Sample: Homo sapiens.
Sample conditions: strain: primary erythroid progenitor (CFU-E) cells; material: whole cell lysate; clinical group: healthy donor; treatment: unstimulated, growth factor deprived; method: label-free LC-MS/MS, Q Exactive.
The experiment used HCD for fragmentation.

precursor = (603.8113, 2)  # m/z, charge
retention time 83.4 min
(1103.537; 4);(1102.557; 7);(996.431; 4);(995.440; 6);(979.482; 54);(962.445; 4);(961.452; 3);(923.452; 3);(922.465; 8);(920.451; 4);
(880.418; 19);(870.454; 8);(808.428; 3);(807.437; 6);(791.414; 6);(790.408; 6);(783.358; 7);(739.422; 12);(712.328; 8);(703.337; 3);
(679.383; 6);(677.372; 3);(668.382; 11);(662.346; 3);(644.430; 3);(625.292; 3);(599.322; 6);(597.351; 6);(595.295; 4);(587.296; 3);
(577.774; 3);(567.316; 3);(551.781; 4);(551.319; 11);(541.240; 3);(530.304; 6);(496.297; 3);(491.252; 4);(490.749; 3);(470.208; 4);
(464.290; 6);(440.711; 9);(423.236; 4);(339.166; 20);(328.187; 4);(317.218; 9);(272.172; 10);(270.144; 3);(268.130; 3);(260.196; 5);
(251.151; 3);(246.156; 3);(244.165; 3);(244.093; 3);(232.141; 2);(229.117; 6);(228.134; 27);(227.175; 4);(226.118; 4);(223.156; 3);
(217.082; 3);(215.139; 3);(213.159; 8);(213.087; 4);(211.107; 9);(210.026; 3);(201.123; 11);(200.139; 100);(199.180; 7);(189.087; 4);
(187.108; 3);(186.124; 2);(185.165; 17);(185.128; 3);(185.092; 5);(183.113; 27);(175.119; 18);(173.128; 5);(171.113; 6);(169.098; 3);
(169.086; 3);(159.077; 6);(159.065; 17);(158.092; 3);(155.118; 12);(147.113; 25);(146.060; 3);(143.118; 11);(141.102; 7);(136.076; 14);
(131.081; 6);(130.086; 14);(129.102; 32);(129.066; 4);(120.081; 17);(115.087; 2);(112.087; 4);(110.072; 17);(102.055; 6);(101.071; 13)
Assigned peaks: 147.113 y1, 260.196 y2, 317.218 y3, 464.290 y4, 551.319 y5, 679.383 y6, 807.437 y7, 922.465 y8, 979.482 y9, 228.134 b2, 129.102 y1-18, 130.086 y1-17, 662.346 y6-17, 790.408 y7-17, 962.445 y9-17, 211.107 b2-17, 268.130 b3-17, 200.139 a2, 595.295 p-17^2, 101.071 Imm-Q, 120.081 Imm-F
Candidates, best first:
  NLGDQQSFGIK (99%)
PTMs: none | Elemental formula: C52H83N15O18 | Mass error: +3.3 ppm | Explained intensity: 43% | Neutral mass: 1205.608 Da | Order not fixed by the main ion series: N1-L2